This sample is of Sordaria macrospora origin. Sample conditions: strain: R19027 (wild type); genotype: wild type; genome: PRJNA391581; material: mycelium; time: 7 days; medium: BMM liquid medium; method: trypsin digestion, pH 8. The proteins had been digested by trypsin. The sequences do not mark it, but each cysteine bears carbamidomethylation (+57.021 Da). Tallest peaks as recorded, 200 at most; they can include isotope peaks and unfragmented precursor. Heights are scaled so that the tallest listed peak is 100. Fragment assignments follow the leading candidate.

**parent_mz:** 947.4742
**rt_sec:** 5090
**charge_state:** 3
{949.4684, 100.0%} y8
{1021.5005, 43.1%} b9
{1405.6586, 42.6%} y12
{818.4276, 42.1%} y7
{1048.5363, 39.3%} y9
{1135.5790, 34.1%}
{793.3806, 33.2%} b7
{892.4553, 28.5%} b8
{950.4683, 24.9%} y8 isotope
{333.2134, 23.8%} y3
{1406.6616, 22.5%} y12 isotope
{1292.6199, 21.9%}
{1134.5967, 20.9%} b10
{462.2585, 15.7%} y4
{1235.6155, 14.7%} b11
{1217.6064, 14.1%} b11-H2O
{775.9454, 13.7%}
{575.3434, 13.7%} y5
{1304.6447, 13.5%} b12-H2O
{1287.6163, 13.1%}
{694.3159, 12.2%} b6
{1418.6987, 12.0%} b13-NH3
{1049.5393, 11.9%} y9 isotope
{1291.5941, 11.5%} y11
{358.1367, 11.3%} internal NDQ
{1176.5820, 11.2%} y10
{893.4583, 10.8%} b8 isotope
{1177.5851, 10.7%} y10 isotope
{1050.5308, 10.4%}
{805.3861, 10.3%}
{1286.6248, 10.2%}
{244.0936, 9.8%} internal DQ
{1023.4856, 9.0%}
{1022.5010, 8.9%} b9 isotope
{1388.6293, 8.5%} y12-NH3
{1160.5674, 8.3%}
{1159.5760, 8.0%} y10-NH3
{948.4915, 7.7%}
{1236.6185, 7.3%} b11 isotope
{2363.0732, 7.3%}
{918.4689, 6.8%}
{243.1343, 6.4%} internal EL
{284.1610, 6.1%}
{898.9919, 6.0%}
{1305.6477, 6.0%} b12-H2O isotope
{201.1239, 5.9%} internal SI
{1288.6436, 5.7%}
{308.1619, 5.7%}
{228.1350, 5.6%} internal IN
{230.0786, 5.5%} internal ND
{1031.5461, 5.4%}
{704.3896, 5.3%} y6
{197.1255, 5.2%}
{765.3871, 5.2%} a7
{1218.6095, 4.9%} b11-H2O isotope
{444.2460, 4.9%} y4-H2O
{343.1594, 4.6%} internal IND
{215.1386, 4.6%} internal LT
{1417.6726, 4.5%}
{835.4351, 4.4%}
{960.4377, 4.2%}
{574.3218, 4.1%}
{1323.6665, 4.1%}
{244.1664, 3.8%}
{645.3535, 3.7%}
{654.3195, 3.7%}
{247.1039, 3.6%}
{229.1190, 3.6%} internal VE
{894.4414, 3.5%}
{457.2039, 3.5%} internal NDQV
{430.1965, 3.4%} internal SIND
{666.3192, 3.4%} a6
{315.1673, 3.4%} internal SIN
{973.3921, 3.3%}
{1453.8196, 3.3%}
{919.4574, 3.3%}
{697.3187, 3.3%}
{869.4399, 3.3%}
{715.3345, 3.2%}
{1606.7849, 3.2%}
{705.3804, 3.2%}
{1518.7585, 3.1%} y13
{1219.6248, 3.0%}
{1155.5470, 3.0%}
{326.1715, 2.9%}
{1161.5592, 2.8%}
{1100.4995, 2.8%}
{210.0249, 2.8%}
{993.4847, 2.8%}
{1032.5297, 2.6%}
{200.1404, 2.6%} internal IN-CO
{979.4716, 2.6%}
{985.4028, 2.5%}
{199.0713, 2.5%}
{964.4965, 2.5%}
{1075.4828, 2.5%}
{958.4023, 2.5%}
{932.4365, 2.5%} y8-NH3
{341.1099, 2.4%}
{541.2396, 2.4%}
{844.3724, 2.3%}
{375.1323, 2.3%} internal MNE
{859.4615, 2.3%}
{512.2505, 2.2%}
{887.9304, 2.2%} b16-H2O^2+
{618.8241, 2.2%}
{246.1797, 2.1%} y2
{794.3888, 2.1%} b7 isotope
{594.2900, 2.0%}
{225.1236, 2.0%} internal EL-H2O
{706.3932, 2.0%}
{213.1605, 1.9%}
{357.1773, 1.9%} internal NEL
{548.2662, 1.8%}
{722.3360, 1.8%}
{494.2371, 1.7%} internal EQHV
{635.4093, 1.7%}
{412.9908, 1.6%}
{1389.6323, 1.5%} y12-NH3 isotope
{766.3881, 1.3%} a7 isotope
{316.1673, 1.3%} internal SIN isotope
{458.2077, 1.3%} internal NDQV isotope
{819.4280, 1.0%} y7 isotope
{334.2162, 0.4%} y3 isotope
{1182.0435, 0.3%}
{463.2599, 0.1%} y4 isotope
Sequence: GELEQHVVELTSINDQVMNELESVK (prob. 99%)
Elemental formula: C120H198N32O45S | Monoisotopic mass: 2839.3910 Da | Mass error: +3.5 ppm | From protein: Kinesin motor domain-containing protein (SMACR_04212, A0A8S8ZIR7) | Residues: 1431-1455 | Observed mass: 2839.401 Da | Order not shown by the fragments: G1-H6, V24-K25